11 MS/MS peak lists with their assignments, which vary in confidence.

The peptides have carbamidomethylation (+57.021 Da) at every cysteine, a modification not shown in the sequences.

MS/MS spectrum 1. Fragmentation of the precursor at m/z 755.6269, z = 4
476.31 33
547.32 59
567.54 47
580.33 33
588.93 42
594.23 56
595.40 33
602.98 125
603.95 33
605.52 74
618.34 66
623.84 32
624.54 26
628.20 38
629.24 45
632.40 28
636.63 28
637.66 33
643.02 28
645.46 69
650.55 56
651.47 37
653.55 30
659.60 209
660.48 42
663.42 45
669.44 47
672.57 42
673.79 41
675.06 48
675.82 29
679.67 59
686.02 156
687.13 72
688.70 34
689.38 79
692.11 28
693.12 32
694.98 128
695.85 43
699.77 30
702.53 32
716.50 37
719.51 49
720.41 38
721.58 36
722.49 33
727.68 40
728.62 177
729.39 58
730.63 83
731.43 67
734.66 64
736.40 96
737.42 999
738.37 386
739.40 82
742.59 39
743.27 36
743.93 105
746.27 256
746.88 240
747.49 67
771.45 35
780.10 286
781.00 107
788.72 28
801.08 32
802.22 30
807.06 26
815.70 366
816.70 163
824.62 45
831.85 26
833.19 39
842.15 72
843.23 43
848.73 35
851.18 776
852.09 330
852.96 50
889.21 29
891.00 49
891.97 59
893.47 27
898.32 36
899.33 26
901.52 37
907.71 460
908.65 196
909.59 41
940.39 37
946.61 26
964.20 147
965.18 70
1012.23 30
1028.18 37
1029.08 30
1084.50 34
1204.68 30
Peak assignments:
m/z 736.40: y12²⁺
m/z 780.10: y13²⁺ +S
m/z 815.70: y14²⁺ +A
m/z 851.18: y15²⁺ +A
m/z 907.71: y16²⁺ +I
m/z 964.20: y17²⁺ +L
m/z 476.31: b4
m/z 547.32: b5 +A
m/z 618.34: b6 +A
m/z 689.38: b7 +A
m/z 1204.68: b11
m/z 602.98: b11²⁺
m/z 659.60: b12²⁺ +I
m/z 694.98: b13²⁺ +A
m/z 730.63: b14²⁺ +A
Putative IDs: {"AKEFAAANCQLIAASTDTEETHLAWIR with an M+2 precursor": 0.99}
Calculated mass: 3016.4713 Da | Protein: thioredoxin-dependent peroxiredoxin (CHLRE_17g743897v5, A0A2K3CRX7)

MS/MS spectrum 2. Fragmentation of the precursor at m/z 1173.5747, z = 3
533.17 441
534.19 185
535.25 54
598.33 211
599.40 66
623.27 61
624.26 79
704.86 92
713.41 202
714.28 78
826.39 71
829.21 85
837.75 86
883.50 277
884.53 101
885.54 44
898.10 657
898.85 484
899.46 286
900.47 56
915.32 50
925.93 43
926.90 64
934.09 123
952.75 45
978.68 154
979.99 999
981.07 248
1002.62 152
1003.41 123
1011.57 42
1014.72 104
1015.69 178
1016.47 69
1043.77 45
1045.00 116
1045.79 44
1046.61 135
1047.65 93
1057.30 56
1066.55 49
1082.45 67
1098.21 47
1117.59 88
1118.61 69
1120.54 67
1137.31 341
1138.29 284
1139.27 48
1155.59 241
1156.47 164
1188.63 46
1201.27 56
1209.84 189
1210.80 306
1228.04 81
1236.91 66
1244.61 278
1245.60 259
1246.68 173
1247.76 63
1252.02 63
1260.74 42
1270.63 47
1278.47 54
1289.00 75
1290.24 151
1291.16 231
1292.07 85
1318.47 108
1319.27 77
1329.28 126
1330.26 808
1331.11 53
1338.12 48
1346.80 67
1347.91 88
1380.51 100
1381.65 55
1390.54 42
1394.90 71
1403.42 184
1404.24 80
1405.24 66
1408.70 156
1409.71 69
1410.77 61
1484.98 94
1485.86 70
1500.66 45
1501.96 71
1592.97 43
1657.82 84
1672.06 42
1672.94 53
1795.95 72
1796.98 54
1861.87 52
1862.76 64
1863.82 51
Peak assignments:
m/z 598.33: y6
m/z 713.41: y7 +D
m/z 826.39: y8 +L
m/z 1046.61: y10 +YG
m/z 1117.59: y11 +A
m/z 1188.63: y12 +A
m/z 829.21: y18²⁺
m/z 1011.57: b9
m/z 1082.45: b10 +A
m/z 1270.63: b12 +ST
m/z 1861.87: b19
m/z 979.99: b20²⁺ +P
m/z 1015.69: b21²⁺ +A
m/z 1201.27: b26²⁺
m/z 1403.42: b30²⁺
m/z 1209.84: y27-H2O²⁺
m/z 883.50: y9 or b8
m/z 1318.47: y29²⁺ or b28²⁺
m/z 599.40: y6 iso1
m/z 714.28: y7 iso1
m/z 1047.65: y10 iso1
m/z 1118.61: y11 iso1
m/z 1862.76: b19 iso1
Putative IDs: {"QQAQLQDAQASTSASGTSTPAAASAAAYGLDPALAAR with an M+1 precursor": 0.50}

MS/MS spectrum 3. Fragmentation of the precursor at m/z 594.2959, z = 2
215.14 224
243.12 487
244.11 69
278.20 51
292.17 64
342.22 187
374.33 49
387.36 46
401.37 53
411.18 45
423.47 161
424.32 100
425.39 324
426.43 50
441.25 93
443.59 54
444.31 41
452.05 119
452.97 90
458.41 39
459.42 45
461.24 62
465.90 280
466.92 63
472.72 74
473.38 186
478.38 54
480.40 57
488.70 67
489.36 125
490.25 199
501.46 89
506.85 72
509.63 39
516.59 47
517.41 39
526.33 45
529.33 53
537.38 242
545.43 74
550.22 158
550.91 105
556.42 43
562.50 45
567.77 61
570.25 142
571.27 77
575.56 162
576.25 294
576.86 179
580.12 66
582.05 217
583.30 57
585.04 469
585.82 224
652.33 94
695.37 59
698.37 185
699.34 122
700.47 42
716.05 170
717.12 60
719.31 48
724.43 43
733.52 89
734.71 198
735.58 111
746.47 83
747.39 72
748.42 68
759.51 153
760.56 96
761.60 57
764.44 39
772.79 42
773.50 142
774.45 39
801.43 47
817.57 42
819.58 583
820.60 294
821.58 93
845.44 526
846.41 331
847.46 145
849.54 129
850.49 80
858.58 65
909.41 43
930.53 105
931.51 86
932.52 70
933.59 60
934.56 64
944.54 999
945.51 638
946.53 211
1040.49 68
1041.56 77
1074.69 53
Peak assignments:
m/z 278.20: y2 +MK
m/z 441.25: y3 +Y
m/z 570.25: y4 +E
m/z 698.37: y5 +Q
m/z 845.44: y6 +F
m/z 423.47: y6²⁺
m/z 944.54: y7 +V
m/z 472.72: y7²⁺
m/z 537.38: y8²⁺ +E
m/z 243.12: b2 +LE
m/z 342.22: b3 +V
m/z 489.36: b4 +F
m/z 746.47: b6 +QE
m/z 909.41: b7 +Y
m/z 1040.49: b8 +M
m/z 215.14: a2
m/z 585.04: prec-H2O²⁺
m/z 846.41: y6 iso1
m/z 945.51: y7 iso1
Putative IDs: {"LEVFQEYMK with an M+1 precursor": 0.99}
Calculated mass: 1185.5740 Da | Protein: Uncharacterized protein (CHLRE_07g351000v5, A0A2K3DLB1)

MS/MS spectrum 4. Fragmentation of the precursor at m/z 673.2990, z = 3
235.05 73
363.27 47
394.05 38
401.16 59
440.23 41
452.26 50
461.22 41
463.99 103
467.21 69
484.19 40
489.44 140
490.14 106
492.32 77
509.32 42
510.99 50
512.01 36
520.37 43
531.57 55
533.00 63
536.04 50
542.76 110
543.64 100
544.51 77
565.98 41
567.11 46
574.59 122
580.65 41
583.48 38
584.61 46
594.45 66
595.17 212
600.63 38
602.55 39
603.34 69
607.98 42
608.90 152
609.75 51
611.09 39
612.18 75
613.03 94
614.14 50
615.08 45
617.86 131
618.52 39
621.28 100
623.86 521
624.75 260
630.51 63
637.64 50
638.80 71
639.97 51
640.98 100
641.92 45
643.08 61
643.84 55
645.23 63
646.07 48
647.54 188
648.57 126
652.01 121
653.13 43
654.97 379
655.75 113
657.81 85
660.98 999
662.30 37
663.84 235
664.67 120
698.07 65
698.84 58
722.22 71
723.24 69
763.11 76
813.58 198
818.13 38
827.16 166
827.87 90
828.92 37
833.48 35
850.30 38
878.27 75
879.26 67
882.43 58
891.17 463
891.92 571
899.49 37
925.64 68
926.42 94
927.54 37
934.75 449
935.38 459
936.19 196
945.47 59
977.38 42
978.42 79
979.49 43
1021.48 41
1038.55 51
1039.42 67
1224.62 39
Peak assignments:
m/z 235.05: y2 +SE
m/z 363.27: y3 +K
m/z 492.32: y4 +E
m/z 621.28: y5 +E
m/z 722.22: y6 +T
m/z 1038.55: y9 +STQ
m/z 878.27: b8
m/z 977.38: b9 +V
m/z 489.44: b9²⁺
m/z 647.54: b12²⁺ +STQ
m/z 827.16: b15²⁺ +TEE
m/z 891.17: b16²⁺ +K
m/z 934.75: b17²⁺ +S
Putative IDs: {"DSADKDM[Oxidation]VVSTQTEEKSE with an M+3 precursor": 0.98}
Calculated mass: 2013.8685 Da | Protein: Uncharacterized protein (CHLRE_07g352850v5, A8IUC3)

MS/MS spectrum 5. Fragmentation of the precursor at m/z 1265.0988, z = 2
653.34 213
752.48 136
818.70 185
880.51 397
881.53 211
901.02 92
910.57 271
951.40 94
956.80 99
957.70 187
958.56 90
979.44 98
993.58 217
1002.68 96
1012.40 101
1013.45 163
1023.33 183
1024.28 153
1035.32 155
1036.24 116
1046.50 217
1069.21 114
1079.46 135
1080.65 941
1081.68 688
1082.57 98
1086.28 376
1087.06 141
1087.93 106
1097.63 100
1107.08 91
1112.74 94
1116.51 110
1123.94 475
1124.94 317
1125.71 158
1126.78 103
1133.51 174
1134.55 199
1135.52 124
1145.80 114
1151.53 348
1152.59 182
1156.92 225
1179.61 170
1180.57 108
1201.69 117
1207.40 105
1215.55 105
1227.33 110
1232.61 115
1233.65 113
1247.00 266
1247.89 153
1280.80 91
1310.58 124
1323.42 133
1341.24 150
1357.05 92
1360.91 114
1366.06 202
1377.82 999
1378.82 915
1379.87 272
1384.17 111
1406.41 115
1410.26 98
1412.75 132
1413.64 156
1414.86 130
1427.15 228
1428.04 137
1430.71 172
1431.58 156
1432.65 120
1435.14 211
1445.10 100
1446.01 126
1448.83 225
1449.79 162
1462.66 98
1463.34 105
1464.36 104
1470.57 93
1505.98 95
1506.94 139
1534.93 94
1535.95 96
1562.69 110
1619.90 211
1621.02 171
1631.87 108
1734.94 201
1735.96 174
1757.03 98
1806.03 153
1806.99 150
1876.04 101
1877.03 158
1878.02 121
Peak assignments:
m/z 653.34: y5
m/z 752.48: y6 +V
m/z 880.51: y7 +Q
m/z 993.58: y8 +I
m/z 1080.65: y9 +S
m/z 1179.61: y10 +V
m/z 1280.80: y11 +T
m/z 1377.82: y12 +P
m/z 1505.98: y13 +Q
m/z 1619.90: y14 +N
m/z 1734.94: y15 +D
m/z 1806.03: y16 +A
m/z 1877.03: y17 +A
m/z 1151.53: b11
m/z 1448.83: b14 +PTV
m/z 1876.04: b18
m/z 1134.55: b11-NH3
m/z 1430.71: b14-H2O
m/z 1631.87: b16-NH3
m/z 1081.68: y9 iso1
m/z 1135.52: b11-NH3 iso1
m/z 1152.59: b11 iso1
m/z 1180.57: y10 iso1
m/z 1378.82: y12 iso1
m/z 1431.58: b14-H2O iso1
m/z 1449.79: b14 iso1
m/z 1621.02: y14 iso1
m/z 1735.96: y15 iso1
m/z 1806.99: y16 iso1
m/z 1878.02: y17 iso1
Putative IDs: {"SQTFSTAADNQPTVSIQVYEGER with an M+1 precursor": 0.98}
Calculated mass: 2527.1827 Da | Protein: Uncharacterized protein (CHLRE_02g080600v5, A0A2K3E0I1)

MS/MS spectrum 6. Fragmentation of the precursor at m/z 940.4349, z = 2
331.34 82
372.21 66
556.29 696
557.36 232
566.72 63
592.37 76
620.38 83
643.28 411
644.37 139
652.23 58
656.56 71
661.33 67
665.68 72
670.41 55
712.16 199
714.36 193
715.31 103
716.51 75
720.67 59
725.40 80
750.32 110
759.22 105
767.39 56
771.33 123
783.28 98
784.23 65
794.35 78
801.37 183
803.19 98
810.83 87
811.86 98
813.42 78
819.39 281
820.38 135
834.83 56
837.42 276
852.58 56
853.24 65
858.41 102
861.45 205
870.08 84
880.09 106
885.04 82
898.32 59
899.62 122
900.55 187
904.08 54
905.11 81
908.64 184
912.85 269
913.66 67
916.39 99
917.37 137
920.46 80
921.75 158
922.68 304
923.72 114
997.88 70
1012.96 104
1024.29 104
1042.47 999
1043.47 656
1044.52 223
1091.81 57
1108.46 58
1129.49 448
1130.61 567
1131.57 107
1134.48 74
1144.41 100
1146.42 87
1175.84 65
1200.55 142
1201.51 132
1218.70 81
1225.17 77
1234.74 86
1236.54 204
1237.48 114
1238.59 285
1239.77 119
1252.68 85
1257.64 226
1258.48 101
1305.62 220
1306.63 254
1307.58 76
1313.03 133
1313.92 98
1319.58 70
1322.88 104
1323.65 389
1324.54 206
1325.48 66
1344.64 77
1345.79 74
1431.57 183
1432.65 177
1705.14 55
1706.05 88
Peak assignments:
m/z 556.29: y6
m/z 643.28: y7 +S
m/z 714.36: y8 +A
m/z 771.33: y9 +G
m/z 858.41: y10 +S
m/z 1042.47: y12 +PS
m/z 1129.49: y13 +S
m/z 1200.55: y14 +A
m/z 1257.64: y15 +G
m/z 1344.64: y16 +S
m/z 1431.57: y17 +S
m/z 750.32: b9
m/z 837.42: b10 +S
m/z 1108.46: b13 +PSS
m/z 1236.54: b15 +GA
m/z 1323.65: b16 +S
m/z 661.33: b8-H2O
m/z 819.39: b10-H2O
m/z 916.39: b11-H2O
m/z 557.36: y6 iso1
m/z 644.37: y7 iso1
m/z 715.31: y8 iso1
m/z 820.38: b10-H2O iso1
m/z 1043.47: y12 iso1
m/z 1201.51: y14 iso1
m/z 1237.48: b15 iso1
m/z 1258.48: y15 iso1
m/z 1324.54: b16 iso1
m/z 1345.79: y16 iso1
m/z 1432.65: y17 iso1
Putative IDs: {"ASTGMSSGASPSSGASPGAGVR with an M+1 precursor": 0.99}
Calculated mass: 1877.8538 Da | Protein: Uncharacterized protein (CHLRE_14g626634v5, A0A2K3CYD6)

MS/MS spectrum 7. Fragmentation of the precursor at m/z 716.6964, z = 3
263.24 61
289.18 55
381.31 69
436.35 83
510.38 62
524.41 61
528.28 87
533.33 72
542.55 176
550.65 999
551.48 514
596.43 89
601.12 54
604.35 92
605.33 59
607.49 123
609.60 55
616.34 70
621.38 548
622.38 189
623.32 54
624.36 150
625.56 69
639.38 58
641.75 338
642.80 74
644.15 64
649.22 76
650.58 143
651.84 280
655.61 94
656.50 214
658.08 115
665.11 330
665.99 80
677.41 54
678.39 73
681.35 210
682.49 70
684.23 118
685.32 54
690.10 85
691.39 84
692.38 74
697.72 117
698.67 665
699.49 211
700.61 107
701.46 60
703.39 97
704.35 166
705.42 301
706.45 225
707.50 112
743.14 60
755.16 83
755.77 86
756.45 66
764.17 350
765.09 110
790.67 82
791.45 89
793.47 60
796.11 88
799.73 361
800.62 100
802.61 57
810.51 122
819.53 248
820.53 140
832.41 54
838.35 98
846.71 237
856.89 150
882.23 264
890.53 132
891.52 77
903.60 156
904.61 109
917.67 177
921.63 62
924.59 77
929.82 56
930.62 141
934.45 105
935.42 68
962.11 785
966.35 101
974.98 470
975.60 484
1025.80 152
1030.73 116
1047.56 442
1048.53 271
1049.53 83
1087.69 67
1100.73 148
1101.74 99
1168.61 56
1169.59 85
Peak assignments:
m/z 436.35: y3 +FNR
m/z 621.38: y5 +AN
m/z 819.53: y7 +VV
m/z 890.53: y8 +A
m/z 1100.73: y10 +PL
m/z 607.49: y11²⁺ +I
m/z 1030.73: y18²⁺
m/z 691.39: b6
m/z 934.45: b8 +GW
m/z 1047.56: b9 +I
m/z 524.41: b9²⁺
m/z 665.11: b12²⁺ +PLA
m/z 764.17: b14²⁺ +VV
m/z 799.73: b15²⁺ +A
m/z 856.89: b16²⁺ +N
m/z 533.33: y4-NH3
m/z 604.35: y5-NH3
m/z 703.39: y6-NH3
m/z 705.42: b13-H2O²⁺
m/z 790.67: b15-H2O²⁺
m/z 550.65: y10²⁺ or y4
m/z 622.38: y5 iso1
m/z 820.53: y7 iso1
m/z 891.52: y8 iso1
m/z 935.42: b8 iso1
m/z 1048.53: b9 iso1
m/z 1101.74: y10 iso1
Putative IDs: {"SKMDDNGWIPLAVVANFNR with an M+1 precursor": 0.95}
Calculated mass: 2146.0630 Da | Protein: HTH La-type RNA-binding domain-containing protein (CHLRE_10g441200v5, A0A2K3DAI3)

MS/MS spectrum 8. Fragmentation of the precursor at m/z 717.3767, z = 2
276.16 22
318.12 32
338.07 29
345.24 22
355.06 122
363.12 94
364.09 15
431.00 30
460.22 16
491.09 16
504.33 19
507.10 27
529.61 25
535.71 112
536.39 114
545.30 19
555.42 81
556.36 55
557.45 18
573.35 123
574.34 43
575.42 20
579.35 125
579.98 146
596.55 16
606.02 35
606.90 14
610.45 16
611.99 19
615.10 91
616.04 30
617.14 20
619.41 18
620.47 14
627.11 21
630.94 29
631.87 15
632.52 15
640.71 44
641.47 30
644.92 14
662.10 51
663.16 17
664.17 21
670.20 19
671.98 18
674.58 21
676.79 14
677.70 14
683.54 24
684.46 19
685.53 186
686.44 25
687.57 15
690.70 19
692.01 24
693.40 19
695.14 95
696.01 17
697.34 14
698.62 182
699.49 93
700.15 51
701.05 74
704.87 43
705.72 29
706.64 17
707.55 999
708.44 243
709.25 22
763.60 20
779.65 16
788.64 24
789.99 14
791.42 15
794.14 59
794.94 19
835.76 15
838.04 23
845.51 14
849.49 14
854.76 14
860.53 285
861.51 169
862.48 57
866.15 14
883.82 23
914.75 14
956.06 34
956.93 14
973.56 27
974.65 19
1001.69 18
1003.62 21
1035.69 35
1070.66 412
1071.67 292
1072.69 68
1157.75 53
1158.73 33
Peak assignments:
m/z 860.53: y8
m/z 973.56: y9 +L
m/z 1070.66: y10 +P
m/z 535.71: y10²⁺
m/z 1157.75: y11 +S
m/z 579.35: y11²⁺
m/z 615.10: y12²⁺ +A
m/z 276.16: b3 +GFA
m/z 363.12: b4 +S
m/z 573.35: b6 +PL
m/z 345.24: b4-H2O
m/z 555.42: b6-H2O
m/z 707.55: prec-H2O²⁺
m/z 364.09: b4 iso1
m/z 574.34: b6 iso1
m/z 861.51: y8 iso1
m/z 974.65: y9 iso1
m/z 1071.67: y10 iso1
m/z 1158.73: y11 iso1
Putative IDs: {"GFASPLPTSAELSR with an M+1 precursor": 0.99}
Calculated mass: 1431.7358 Da | Protein: 6-phosphofructo-2-kinase domain-containing protein (CHLRE_16g691888v5, A0A2K3CWA5)

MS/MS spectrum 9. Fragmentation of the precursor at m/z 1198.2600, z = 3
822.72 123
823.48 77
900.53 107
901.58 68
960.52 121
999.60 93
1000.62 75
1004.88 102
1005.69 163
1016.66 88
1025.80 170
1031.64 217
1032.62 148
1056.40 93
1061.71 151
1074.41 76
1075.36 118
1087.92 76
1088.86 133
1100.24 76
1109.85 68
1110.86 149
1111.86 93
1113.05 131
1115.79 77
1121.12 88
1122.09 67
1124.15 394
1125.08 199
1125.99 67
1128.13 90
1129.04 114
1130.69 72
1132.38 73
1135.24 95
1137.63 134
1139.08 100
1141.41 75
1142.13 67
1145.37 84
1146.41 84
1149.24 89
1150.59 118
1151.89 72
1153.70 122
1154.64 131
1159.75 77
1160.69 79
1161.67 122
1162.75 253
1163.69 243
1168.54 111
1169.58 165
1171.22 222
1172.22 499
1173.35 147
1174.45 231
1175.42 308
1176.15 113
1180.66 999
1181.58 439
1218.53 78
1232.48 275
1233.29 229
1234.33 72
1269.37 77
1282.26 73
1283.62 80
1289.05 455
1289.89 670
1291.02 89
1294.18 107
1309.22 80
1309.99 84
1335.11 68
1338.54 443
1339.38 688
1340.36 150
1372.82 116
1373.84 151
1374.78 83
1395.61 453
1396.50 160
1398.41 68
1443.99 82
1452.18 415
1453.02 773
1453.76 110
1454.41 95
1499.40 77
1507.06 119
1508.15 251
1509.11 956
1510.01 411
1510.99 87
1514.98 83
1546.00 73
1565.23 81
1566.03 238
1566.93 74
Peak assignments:
m/z 1031.64: y9
m/z 1372.82: y12 +PED
m/z 960.52: y16²⁺
m/z 1289.05: y22²⁺
m/z 1338.54: y23²⁺ +V
m/z 1452.18: y25²⁺ +N[Deamidated]L
m/z 1509.11: y26²⁺ +L
m/z 1565.23: y27²⁺ +L
m/z 1130.69: b10
m/z 1159.75: b20²⁺
m/z 1032.62: y9 iso1
Putative IDs: {"GYDQLLN[Deamidated]LVIDEAVEYLRDPEDPLTVTDETR": 0.40, "GYDQLLNLVIDEAVEYLRDPEDPLTVTDETR with an M+1 precursor": 0.05}

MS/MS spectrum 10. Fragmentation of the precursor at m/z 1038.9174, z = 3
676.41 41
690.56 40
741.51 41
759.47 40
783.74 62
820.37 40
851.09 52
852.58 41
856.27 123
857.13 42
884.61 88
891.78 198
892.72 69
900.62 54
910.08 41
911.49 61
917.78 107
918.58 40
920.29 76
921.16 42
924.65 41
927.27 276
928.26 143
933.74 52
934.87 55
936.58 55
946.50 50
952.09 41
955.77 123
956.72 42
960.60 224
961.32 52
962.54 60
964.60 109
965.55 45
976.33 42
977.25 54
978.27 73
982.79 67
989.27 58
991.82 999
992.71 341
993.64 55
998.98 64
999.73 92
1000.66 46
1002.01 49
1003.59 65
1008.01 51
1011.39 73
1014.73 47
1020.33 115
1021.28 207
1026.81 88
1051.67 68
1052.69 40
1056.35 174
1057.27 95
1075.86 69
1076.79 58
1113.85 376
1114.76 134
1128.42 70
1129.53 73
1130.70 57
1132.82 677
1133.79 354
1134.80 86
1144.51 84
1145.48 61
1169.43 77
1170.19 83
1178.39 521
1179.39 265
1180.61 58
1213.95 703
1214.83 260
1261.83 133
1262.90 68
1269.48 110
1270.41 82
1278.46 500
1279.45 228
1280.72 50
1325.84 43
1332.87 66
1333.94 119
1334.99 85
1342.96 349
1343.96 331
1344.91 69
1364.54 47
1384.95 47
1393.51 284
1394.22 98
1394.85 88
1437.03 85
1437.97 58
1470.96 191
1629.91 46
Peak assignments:
m/z 964.60: y9
m/z 1132.82: y11 +PA
m/z 1261.83: y12 +E
m/z 1332.87: y13 +A
m/z 856.27: b18²⁺
m/z 891.78: b19²⁺ +A
m/z 927.27: b20²⁺ +A
m/z 991.82: b21²⁺ +E
m/z 965.55: y9 iso1
m/z 1133.79: y11 iso1
m/z 1262.90: y12 iso1
Putative IDs: {"TAHGMAPGPLLPQLLAAAAAEPAPPQALALVR with an M+1 precursor": 0.55}

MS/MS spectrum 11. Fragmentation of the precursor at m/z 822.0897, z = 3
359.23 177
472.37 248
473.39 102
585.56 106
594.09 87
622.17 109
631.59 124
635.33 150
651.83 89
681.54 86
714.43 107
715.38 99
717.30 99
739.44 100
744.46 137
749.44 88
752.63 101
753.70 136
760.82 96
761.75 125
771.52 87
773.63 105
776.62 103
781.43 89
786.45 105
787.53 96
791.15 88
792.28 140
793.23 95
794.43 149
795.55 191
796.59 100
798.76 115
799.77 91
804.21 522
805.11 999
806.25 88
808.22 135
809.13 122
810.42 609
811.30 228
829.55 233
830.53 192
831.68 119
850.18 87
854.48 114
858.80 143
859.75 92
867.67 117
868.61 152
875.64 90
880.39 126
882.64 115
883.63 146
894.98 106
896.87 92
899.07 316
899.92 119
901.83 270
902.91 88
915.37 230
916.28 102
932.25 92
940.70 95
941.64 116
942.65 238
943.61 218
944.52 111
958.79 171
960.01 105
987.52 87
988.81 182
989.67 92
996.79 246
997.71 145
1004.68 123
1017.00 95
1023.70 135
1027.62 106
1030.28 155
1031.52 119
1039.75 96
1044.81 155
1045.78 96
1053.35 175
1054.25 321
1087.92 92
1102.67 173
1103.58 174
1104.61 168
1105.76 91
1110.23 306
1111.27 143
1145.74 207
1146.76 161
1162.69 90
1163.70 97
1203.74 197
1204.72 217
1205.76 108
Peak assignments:
m/z 359.23: y3 +LAR
m/z 472.37: y4 +L
m/z 585.56: y5 +L
m/z 829.55: y7 +DE
m/z 942.65: y8 +I
m/z 1102.67: y9 +C
m/z 1203.74: y10 +T
m/z 988.81: y16²⁺
m/z 1162.69: b9
m/z 631.59: b10²⁺ +V
m/z 940.70: b15²⁺
m/z 1110.23: b18²⁺ +LLL
m/z 1145.74: b19²⁺ +A
m/z 473.39: y4 iso1
Putative IDs: {"Q[Deamidated]EMVKDWIMVTCIDELLLAR": 0.50, "QEMVKDWIMVTCIDELLLAR with an M+1 precursor": 0.40}
The extra dalton could be deamidation or an isotope peak.
Protein: MI domain-containing protein (CHLRE_12g529950v5, A0A2K3D4R1)

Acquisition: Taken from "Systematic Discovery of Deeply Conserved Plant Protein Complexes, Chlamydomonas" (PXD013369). The biological source of the sample is Chlamydomonas reinhardtii. Proteolytic enzyme: trypsin. The fragment scans are low resolution (about ±0.5 m/z).